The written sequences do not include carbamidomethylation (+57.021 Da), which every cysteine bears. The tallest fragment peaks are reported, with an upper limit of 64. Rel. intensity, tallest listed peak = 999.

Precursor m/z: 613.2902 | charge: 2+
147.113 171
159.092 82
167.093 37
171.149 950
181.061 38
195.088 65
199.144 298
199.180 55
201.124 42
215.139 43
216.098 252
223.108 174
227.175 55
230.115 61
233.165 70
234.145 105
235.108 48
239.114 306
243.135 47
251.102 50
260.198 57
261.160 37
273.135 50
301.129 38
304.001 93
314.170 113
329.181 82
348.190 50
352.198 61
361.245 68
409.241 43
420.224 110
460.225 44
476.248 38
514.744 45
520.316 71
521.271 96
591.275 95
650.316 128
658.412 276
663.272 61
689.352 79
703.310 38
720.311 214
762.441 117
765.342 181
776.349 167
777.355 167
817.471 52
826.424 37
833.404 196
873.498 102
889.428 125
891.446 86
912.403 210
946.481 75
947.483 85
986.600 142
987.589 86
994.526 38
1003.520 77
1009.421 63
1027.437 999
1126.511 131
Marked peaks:
- 147.113: y1
- 234.145: y2
- 420.224: y3
- 521.271: y4
- 650.316: y5
- 765.342: y6
- 912.403: y7
- 1027.437: y8
- 1126.511: y9
- 199.144: b2
- 314.170: b3
- 1009.421: y8-H2O
- 171.149: a2
- 159.092: imm(W)
Best match: VVDFDETWSK
Posterior probability: 99%
Molecular formula: C56H80N12O19
Calculated mass: 1224.5663 Da
Explained intensity: 45%
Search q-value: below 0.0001
Taxon: Bos taurus
Stretches of unproven order: none

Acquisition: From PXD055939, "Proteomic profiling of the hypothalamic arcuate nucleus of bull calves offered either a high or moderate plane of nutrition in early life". Species: Bos taurus. Sample details: material: hypothalamic arcuate nucleus. Proteolysis: trypsin. MS/MS on Q Exactive HF, fragmentation by HCD.